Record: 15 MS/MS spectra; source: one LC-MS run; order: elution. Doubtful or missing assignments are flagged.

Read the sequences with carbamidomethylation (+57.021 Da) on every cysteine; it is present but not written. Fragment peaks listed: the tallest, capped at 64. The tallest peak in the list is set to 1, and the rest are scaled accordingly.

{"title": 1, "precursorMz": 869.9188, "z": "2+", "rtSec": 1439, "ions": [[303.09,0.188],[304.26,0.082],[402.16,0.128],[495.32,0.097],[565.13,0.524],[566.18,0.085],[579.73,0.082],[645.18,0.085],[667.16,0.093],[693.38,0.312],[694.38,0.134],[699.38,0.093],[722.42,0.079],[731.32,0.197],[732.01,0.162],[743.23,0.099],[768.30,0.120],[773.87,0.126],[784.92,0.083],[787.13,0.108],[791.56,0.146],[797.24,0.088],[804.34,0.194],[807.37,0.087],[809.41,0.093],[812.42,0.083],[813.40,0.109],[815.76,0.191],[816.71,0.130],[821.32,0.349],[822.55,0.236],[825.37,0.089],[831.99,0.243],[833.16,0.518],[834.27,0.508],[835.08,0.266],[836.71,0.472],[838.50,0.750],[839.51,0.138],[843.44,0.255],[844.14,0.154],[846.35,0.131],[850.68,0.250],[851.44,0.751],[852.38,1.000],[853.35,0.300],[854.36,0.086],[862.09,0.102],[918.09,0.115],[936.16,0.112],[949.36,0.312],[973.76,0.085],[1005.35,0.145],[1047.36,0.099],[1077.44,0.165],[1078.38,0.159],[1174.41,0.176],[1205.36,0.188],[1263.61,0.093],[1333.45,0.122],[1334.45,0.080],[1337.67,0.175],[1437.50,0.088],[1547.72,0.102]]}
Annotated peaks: 303.09 [y2] | 402.16 [y3] | 565.13 [y4] | 693.38 [y5] | 821.32 [y6] | 949.36 [y7] | 1077.44 [y8] | 1205.36 [y9] | 1333.45 [y10] | 667.16 [y10++] | 731.32 [y11++] | 1174.41 [b9] | 804.34 [y6-NH3] | 722.42 [y11-H2O++] | 645.18 [b5-NH3] | 566.18 [y4 isotope] | 694.38 [y5 isotope] | 1334.45 [y10 isotope]
Ranking:
1) NYQQQQQQQYVQR (confidence 99%)
Calculated monoisotopic mass: 1737.8183 Da
Order not fixed by the main ion series: N1-Y2, Q12-R13

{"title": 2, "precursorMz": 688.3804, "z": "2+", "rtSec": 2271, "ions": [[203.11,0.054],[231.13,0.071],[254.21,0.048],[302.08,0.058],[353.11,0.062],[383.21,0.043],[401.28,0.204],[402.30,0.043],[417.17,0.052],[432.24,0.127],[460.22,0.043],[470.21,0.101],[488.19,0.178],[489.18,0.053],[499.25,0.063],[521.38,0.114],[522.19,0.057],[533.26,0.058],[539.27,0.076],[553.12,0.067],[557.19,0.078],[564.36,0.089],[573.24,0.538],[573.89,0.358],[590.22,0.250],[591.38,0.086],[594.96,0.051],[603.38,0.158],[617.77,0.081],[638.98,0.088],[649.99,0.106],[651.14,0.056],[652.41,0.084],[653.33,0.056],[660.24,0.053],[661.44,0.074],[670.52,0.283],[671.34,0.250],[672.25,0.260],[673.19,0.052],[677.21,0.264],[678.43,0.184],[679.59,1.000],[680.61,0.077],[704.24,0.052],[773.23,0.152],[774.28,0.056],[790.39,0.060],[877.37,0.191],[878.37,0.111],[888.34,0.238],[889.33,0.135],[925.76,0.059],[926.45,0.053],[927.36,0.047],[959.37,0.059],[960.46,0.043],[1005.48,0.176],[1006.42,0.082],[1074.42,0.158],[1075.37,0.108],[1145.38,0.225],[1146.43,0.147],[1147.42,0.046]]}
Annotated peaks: 432.24 [y4] | 533.26 [y5] | 590.22 [y6] | 677.21 [y7] | 790.39 [y8] | 877.37 [y9] | 1005.48 [y10] | 603.38 [y12++] | 638.98 [y13++] | 499.25 [b5] | 573.24 [y6-NH3] | 660.24 [y7-NH3] | 773.23 [y8-NH3] | 254.21 [b3-H2O] | 353.11 [b4-H2O] | 926.45 [b10-H2O] | 679.59 [prec-H2O++] | 591.38 [y6 isotope] | 774.28 [y8-NH3 isotope] | 878.37 [y9 isotope] | 1006.42 [y10 isotope]
Ranking:
1) VATVQSLSGTGSLR (confidence 99%)
Calculated monoisotopic mass: 1374.7467 Da
Order not fixed by the main ion series: T3-V4, G11-R14

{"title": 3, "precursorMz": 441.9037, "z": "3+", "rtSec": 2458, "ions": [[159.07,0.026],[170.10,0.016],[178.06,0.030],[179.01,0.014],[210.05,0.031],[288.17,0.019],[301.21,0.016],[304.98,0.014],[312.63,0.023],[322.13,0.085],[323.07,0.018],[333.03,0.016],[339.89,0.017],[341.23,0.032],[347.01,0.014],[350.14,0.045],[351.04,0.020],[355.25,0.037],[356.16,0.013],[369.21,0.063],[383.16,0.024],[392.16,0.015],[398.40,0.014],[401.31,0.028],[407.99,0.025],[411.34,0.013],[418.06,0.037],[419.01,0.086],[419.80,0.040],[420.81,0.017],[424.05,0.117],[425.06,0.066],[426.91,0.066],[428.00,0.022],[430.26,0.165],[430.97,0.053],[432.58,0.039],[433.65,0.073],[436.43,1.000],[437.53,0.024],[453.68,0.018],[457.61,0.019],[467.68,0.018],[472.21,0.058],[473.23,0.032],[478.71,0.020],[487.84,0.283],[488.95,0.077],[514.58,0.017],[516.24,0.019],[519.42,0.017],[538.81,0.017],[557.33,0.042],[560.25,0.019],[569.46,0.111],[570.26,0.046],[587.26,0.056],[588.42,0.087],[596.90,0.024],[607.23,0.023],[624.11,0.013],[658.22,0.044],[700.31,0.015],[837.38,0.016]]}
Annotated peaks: 401.31 [y3] | 472.21 [y4] | 587.26 [y5] | 419.01 [y7++] | 487.84 [y8++] | 569.46 [y9++] | 350.14 [b2] | 369.21 [b5++] | 322.13 [a2]
Ranking:
1) WYHHIDALLR (confidence 99%)
Calculated monoisotopic mass: 1322.6884 Da
Order not fixed by the main ion series: H4-I5, L8-R10

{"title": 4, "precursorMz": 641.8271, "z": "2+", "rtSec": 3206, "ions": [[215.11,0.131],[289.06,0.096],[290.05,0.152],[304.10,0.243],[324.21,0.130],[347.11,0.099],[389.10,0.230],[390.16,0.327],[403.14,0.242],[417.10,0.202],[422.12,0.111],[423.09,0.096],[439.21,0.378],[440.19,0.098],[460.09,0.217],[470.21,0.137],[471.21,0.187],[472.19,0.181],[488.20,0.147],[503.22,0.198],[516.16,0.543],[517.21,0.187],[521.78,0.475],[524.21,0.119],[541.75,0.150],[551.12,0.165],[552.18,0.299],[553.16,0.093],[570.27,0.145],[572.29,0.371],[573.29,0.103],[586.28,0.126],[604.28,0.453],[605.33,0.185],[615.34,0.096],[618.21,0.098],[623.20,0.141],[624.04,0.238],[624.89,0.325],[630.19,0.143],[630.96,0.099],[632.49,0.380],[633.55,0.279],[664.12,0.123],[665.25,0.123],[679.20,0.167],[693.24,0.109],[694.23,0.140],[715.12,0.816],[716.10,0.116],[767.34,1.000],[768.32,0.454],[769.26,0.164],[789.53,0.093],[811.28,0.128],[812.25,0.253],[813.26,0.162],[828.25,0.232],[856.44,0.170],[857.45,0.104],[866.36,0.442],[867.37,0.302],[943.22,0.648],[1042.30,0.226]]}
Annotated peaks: 289.06 [y2] | 390.16 [y3] | 503.22 [y4] | 604.28 [y5] | 767.34 [y6] | 866.36 [y7] | 304.10 [b3] | 417.10 [b4] | 516.16 [b5] | 679.20 [b6] | 586.28 [y5-H2O] | 389.10 [a4] | 488.20 [a5] | 632.49 [prec-H2O++] | 517.21 [b5 isotope] | 605.33 [y5 isotope] | 768.32 [y6 isotope] | 867.37 [y7 isotope]
Ranking:
1) MGDIVYTLTNR (confidence 99%)
Calculated monoisotopic mass: 1281.6387 Da
Order not fixed by the main ion series: M1-D3, N10-R11

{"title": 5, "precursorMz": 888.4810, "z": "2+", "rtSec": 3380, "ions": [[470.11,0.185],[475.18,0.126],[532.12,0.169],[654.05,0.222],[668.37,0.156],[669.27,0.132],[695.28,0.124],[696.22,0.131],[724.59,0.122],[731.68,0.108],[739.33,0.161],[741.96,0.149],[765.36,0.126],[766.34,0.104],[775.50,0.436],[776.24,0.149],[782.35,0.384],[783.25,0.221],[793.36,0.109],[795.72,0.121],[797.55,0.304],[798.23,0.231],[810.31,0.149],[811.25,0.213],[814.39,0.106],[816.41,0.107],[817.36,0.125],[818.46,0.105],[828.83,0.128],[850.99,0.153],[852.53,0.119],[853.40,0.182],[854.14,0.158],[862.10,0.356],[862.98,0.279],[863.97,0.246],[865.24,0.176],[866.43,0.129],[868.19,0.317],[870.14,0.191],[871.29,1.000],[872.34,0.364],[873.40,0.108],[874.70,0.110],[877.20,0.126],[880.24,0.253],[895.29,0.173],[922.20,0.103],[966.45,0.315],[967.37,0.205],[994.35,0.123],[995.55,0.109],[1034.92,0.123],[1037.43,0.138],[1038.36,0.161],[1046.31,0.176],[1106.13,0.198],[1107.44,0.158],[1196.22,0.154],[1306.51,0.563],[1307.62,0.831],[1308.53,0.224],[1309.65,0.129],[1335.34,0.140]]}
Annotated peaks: 475.18 [y4] | 532.12 [y5] | 695.28 [y6] | 782.35 [y7] | 895.29 [y8] | 966.45 [y9] | 1037.43 [y10] | 1306.51 [y13] | 654.05 [y13++] | 775.50 [y15++] | 470.11 [b4] | 668.37 [b6] | 739.33 [b7] | 810.31 [b8] | 994.35 [b10] | 765.36 [y7-NH3] | 793.36 [b8-NH3] | 783.25 [y7 isotope] | 967.37 [y9 isotope]
Ranking:
1) IINEPTAAALSYGLTNK (confidence 99%)
Calculated monoisotopic mass: 1774.9465 Da
Order not fixed by the main ion series: N3-E4, P5-T6, L14-K17

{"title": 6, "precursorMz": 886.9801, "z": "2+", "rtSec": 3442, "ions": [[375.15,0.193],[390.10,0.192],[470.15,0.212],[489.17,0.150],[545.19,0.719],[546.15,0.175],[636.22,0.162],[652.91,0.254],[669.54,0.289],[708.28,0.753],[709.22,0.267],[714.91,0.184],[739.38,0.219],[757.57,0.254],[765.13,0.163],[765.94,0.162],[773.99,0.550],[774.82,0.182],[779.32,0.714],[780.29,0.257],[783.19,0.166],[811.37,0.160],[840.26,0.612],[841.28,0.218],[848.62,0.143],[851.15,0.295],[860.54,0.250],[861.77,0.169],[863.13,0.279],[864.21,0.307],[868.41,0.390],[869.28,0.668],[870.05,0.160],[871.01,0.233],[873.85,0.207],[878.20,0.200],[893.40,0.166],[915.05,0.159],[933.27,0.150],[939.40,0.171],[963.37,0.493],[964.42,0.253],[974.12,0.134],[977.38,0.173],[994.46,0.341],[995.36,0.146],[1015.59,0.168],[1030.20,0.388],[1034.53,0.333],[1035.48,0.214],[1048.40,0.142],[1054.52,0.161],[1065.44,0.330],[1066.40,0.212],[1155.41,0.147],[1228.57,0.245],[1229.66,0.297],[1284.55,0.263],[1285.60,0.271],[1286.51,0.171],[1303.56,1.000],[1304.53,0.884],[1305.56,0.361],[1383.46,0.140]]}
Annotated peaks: 375.15 [y3] | 545.19 [y5] | 708.28 [y6] | 779.32 [y7] | 963.37 [y9] | 1034.53 [y10] | 1303.56 [y13] | 773.99 [y15++] | 470.15 [b4] | 739.38 [b7] | 994.46 [b10] | 1065.44 [b11] | 1228.57 [b12] | 1285.60 [b13] | 977.38 [b10-NH3] | 1048.40 [b11-NH3] | 546.15 [y5 isotope] | 709.22 [y6 isotope] | 780.29 [y7 isotope] | 964.42 [y9 isotope] | 995.36 [b10 isotope] | 1035.48 [y10 isotope] | 1066.40 [b11 isotope] | 1286.51 [b13 isotope] | 1304.53 [y13 isotope]
Ranking:
1) IINEPTAAALAYGLNNK (confidence 99%)
Calculated monoisotopic mass: 1771.9468 Da
Order not fixed by the main ion series: N3-E4, P5-A7, A9-L10, N15-K17

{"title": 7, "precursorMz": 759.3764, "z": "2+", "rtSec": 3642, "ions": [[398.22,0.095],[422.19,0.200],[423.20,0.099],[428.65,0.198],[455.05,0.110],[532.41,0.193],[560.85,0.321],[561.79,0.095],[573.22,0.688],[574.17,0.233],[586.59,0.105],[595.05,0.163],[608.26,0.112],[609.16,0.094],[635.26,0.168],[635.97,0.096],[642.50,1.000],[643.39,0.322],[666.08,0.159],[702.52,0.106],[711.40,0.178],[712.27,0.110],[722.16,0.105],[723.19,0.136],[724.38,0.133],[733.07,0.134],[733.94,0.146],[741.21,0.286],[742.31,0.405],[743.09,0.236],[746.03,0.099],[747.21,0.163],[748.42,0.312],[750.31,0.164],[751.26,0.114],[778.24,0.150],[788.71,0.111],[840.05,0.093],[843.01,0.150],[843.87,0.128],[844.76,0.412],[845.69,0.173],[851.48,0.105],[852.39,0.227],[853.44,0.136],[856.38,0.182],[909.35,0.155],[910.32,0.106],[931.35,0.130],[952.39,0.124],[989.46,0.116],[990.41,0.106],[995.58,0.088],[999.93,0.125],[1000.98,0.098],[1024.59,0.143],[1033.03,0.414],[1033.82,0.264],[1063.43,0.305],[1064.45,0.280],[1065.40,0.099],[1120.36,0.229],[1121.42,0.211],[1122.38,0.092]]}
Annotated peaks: 422.19 [y4] | 852.39 [y8] | 909.35 [y9] | 1063.43 [y11] | 532.41 [y11++] | 1120.36 [y12] | 560.85 [y12++] | 642.50 [y13++] | 398.22 [b3] | 455.05 [b4] | 666.08 [b7] | 750.31 [prec-H2O++] | 853.44 [y8 isotope] | 910.32 [y9 isotope]
Ranking:
1) SFYGPGGPYAVFAGK (confidence 90%)
Calculated monoisotopic mass: 1516.7351 Da
Order not fixed by the main ion series: S1-F2, P5-G6, P8-V11, F12-K15

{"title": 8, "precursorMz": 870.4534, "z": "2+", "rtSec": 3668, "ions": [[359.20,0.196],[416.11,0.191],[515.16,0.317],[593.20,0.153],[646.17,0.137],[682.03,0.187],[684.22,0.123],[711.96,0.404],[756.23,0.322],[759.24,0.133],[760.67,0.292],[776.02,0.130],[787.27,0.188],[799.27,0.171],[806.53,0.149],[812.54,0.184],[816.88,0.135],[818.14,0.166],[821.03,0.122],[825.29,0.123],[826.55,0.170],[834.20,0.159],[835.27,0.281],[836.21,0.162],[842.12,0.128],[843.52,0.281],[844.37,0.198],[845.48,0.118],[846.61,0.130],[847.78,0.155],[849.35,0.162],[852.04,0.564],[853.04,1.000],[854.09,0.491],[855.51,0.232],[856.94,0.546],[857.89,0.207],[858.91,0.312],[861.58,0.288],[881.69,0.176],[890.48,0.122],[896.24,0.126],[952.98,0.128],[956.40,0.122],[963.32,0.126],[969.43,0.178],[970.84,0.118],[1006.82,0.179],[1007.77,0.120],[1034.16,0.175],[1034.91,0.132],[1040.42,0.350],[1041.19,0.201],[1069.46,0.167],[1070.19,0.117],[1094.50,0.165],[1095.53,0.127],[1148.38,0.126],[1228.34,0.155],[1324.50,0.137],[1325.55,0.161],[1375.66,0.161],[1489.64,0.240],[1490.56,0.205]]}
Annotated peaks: 416.11 [y4] | 646.17 [y6] | 759.24 [y7] | 1375.66 [y12] | 1489.64 [y13] | 593.20 [b5] | 1094.50 [b9] | 1324.50 [b11] | 855.51 [y8-NH3] | 861.58 [prec-H2O++] | 1095.53 [b9 isotope] | 1490.56 [y13 isotope]
Ranking:
1) HLNLDFQLITEPDGK (confidence 90%)
Calculated monoisotopic mass: 1738.8890 Da
Order not fixed by the main ion series: H1-L2, L4-D5, F6-L8, T10-E11, P12-K15

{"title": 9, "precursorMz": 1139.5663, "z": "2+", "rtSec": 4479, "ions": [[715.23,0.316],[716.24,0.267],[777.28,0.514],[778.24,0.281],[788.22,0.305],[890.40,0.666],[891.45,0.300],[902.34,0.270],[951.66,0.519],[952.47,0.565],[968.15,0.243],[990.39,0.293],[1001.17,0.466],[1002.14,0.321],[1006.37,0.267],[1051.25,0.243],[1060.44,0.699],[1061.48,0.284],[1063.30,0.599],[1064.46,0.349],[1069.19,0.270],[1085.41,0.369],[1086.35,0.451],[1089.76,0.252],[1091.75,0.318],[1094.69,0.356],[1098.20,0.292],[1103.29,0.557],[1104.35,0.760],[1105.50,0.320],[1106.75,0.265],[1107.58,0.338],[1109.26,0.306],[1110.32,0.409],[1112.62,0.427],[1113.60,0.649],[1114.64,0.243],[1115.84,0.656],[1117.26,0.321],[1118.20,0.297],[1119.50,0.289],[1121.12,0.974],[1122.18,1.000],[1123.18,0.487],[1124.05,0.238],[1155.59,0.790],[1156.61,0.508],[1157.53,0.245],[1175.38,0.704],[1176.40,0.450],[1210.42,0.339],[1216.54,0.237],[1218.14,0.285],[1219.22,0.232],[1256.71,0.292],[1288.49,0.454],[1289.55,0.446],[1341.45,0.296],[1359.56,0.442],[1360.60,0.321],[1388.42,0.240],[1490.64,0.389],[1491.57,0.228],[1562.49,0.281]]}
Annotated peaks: 777.28 [y7] | 890.40 [y8] | 1060.44 [y10] | 1175.38 [y11] | 1288.49 [y12] | 1359.56 [y13] | 1490.64 [y14] | 788.22 [b8] | 990.39 [b10] | 1103.29 [b11] | 1388.42 [b14] | 902.34 [b9-NH3] | 778.24 [y7 isotope] | 891.45 [y8 isotope] | 1061.48 [y10 isotope] | 1176.40 [y11 isotope] | 1289.55 [y12 isotope] | 1360.60 [y13 isotope] | 1491.57 [y14 isotope]
Ranking:
1) SVEEASNAMALDGIIFEGTPVK (confidence 90%)
Calculated monoisotopic mass: 2277.1199 Da
Order not fixed by the main ion series: S1-A8, G13-I14, F16-K22

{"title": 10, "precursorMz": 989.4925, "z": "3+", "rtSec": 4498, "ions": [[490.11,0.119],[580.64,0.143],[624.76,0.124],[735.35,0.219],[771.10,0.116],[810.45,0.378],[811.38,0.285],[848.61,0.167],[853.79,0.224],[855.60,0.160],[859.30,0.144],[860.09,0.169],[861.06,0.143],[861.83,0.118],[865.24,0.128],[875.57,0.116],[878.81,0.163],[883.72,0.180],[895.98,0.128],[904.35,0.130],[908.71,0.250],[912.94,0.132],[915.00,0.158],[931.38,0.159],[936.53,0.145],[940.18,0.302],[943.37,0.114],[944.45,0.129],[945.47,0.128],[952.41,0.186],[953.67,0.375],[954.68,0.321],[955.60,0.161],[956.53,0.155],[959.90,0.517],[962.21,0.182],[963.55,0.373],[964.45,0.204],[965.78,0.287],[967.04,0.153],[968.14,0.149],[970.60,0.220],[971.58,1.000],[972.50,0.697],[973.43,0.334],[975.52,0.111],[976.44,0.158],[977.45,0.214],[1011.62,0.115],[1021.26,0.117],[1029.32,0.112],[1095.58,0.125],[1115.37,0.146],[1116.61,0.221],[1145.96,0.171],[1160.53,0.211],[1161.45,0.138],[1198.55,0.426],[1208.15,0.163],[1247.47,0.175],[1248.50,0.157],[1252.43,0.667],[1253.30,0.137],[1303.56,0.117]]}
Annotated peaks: 735.35 [y7] | 976.44 [y9] | 1160.53 [y11] | 1247.47 [y12] | 912.94 [y17++] | 963.55 [y18++] | 940.18 [b9] | 952.41 [b18++] | 1116.61 [b21++] | 1303.56 [b25++] | 1161.45 [y11 isotope] | 1248.50 [y12 isotope]
Ranking:
1) APNGDAWVETTTGQQYSPSQIGAFVLTK (confidence 90%)
Calculated monoisotopic mass: 2965.4458 Da
Order not fixed by the main ion series: A1-E9, T12-Y16, Q20-I21, G22-V25, L26-K28

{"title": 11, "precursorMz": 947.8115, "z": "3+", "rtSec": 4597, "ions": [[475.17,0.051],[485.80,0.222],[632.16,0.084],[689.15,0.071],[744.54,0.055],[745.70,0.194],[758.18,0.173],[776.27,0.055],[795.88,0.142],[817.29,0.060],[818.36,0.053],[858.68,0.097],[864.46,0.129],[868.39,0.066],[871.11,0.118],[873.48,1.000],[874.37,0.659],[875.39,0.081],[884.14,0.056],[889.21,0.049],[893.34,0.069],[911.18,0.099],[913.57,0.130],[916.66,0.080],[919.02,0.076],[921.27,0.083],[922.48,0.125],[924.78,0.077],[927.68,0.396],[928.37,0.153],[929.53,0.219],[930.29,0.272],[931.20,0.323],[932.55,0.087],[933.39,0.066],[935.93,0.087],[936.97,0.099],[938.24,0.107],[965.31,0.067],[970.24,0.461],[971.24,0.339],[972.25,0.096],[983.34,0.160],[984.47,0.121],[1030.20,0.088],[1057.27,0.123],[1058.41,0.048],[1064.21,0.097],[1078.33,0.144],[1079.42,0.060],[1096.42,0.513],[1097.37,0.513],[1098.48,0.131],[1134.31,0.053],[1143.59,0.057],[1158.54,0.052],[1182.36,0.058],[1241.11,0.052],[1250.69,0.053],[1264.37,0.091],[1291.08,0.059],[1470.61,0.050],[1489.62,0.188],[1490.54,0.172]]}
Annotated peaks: 475.17 [y4] | 776.27 [y7] | 970.24 [y9] | 485.80 [y9++] | 1057.27 [y10] | 1158.54 [y11] | 930.29 [y17++] | 983.34 [b9] | 1096.42 [b10] | 936.97 [b17++] | 758.18 [y7-H2O] | 864.46 [y16-H2O++] | 1241.11 [y23-H2O++] | 965.31 [b9-H2O] | 1078.33 [b10-H2O] | 927.68 [b17-H2O++] | 873.48 [y16++ or y8] | 971.24 [y9 isotope] | 984.47 [b9 isotope] | 1058.41 [y10 isotope]
Ranking:
1) IQTPTDDIVIPYDVLTSPPDDAAQTR (confidence 90%)
Calculated monoisotopic mass: 2840.4080 Da
Order not fixed by the main ion series: I1-V9, P11-L15, D20-A22, A23-R26

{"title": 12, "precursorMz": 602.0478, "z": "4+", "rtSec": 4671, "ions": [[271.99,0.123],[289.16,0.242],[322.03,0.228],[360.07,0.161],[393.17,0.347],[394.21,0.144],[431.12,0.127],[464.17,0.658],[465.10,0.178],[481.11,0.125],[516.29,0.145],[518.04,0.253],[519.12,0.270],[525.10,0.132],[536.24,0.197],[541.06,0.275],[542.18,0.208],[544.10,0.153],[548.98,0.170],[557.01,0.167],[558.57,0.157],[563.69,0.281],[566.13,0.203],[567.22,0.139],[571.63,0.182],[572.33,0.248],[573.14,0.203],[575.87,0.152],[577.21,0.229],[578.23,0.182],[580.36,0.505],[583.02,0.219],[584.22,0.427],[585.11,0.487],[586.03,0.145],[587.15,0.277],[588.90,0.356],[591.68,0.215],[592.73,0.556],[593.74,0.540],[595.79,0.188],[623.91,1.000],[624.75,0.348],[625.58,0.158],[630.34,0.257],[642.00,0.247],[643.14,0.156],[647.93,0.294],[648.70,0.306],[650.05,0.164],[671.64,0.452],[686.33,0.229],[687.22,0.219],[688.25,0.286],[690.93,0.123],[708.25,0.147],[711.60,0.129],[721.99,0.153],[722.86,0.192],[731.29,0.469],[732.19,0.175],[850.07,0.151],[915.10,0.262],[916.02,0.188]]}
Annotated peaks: 322.03 [y2] | 393.17 [y3] | 464.17 [y4] | 577.21 [y5] | 623.91 [y11++] | 541.06 [b4] | 915.10 [b15++] | 360.07 [b3-H2O] | 465.10 [y4 isotope]
Ranking:
1) LTYYTPEYQPQDTDILAAFR (confidence 90%)
Calculated monoisotopic mass: 2404.1587 Da
Order not fixed by the main ion series: L1-Y4, T5-Q9, P10-I15, F19-R20

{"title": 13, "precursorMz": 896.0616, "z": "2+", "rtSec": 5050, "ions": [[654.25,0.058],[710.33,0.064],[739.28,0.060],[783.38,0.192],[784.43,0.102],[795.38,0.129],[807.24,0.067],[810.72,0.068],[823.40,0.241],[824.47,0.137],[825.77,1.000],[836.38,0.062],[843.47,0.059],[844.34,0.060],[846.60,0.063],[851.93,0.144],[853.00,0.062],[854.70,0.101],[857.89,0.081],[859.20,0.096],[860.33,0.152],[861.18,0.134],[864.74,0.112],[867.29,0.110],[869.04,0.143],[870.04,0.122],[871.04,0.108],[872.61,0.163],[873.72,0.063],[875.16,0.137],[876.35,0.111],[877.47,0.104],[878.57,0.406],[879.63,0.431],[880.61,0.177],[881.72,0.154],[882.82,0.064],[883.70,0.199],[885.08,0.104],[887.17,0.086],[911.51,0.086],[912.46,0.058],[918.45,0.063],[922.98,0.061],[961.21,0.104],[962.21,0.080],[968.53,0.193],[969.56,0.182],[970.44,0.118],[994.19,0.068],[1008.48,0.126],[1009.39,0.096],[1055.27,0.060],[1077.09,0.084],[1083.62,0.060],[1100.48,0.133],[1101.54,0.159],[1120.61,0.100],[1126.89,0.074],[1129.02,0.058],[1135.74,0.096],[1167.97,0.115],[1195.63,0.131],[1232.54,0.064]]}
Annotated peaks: 783.38 [y7] | 911.51 [y8] | 968.53 [y9] | 1195.63 [y12] | 846.60 [y18++] | 710.33 [b9] | 823.40 [b10] | 1008.48 [b12] | 1120.61 [y11-H2O] | 887.17 [prec-H2O++] | 784.43 [y7 isotope] | 824.47 [b10 isotope] | 912.46 [y8 isotope] | 1009.39 [b12 isotope]
Ranking:
1) VALLGAAGGIGQPLSLLIK (confidence 70%)
2) VAILGAAGGIGQPLSLLIK (confidence 20%)

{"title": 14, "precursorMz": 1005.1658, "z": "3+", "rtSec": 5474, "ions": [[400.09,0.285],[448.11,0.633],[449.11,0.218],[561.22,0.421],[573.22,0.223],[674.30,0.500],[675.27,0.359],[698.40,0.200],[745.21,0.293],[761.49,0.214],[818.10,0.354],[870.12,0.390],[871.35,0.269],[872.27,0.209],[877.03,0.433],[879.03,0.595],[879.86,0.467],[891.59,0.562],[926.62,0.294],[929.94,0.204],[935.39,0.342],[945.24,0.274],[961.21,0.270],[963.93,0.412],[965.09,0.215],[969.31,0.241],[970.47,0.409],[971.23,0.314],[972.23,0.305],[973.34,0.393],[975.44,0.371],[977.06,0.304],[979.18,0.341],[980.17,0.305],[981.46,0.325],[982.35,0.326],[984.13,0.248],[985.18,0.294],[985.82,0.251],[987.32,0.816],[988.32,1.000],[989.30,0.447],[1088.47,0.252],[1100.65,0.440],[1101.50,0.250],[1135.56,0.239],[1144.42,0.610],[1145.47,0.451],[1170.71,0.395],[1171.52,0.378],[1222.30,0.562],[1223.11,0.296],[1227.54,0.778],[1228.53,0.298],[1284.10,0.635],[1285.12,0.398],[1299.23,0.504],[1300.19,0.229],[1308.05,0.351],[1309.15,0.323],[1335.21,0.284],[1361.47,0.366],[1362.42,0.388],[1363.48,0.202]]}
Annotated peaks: 448.11 [y4] | 561.22 [y5] | 674.30 [y6] | 745.21 [y7] | 1144.42 [y11] | 573.22 [y11++] | 973.34 [y20++] | 1308.05 [y26++] | 400.09 [b5] | 879.03 [b19++] | 935.39 [b20++] | 963.93 [b21++] | 1170.71 [b25++] | 1227.54 [b26++] | 1284.10 [b27++] | 926.62 [b20-H2O++] | 449.11 [y4 isotope] | 1145.47 [y11 isotope]
Ranking:
1) GGPGMPEMLTPTSAIMGAGLGQDVALLTDGR (confidence 90%)
Calculated monoisotopic mass: 3012.4719 Da
Order not fixed by the main ion series: G1-M5, P6-P11, T12-G19, Q22-V24, T28-R31

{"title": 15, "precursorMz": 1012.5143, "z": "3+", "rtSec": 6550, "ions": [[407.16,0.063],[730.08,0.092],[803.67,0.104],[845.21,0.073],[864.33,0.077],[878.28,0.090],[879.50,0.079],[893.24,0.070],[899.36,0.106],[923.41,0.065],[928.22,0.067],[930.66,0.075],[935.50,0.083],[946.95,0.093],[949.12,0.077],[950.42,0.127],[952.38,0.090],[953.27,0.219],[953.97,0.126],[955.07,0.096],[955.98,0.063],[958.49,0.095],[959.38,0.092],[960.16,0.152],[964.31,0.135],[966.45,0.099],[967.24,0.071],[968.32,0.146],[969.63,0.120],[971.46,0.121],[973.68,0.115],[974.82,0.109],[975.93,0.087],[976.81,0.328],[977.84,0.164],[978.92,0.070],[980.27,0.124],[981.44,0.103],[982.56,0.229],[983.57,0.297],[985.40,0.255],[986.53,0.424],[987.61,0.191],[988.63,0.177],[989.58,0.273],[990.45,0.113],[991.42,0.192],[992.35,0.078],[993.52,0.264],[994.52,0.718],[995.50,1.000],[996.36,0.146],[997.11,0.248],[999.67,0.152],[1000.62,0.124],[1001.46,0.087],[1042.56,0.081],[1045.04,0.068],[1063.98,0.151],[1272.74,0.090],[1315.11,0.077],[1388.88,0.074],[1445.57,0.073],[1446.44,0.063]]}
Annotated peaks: 407.16 [y3] | 864.33 [y8] | 993.52 [y9] | 930.66 [b8] | 986.53 [b19++] | 1315.11 [b26++] | 1388.88 [b27++] | 1445.57 [b28++]
Ranking:
1) FVIDPQTEGMILIGEIGGTAEEDAAAFIK (confidence 60%)

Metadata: For digestion, trypsin was used. Ions fragmented via CID. MS2 resolution: low (0.5 m/z tolerance).